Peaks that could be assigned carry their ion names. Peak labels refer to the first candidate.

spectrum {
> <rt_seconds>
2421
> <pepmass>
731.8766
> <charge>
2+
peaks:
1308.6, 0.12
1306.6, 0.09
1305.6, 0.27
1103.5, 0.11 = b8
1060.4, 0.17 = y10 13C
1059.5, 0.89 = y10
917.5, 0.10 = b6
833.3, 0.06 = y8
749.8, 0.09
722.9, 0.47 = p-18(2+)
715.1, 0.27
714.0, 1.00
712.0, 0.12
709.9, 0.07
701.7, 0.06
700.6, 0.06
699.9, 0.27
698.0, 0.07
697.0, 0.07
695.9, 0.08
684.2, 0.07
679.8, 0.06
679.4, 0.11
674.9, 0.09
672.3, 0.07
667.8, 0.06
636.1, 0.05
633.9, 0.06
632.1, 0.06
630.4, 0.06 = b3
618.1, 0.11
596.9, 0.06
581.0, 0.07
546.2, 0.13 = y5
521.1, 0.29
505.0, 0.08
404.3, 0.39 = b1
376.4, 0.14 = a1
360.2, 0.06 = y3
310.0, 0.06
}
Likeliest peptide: [+304.2071]-VPESAEGEQGR
How sure: 99%
Chemical formula: C54[13C]7H100N16[15N]2O23 | Calculated monoisotopic mass: 1461.7384 Da | Intensity explained: 40% | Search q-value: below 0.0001 | Protein: RecB family exonuclease (KY5_1455, A0A291Q4P4) | Residues: 279-289 | Organism: Streptomyces formicae | Neutral mass: 1461.739 Da | Residues the ladder does not order: P2-E3, S4-E6, G7-E8, Q9-R11

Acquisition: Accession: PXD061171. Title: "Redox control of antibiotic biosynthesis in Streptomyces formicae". This one is from Streptomyces formicae. Sample details: material: whole-cell biomass; medium: SFM agar; time: 5 days growth. Enzyme: trypsin. Note that the data were acquired on Orbitrap Eclipse with CID fragmentation. The fragment scans are low resolution (about ±0.5 m/z).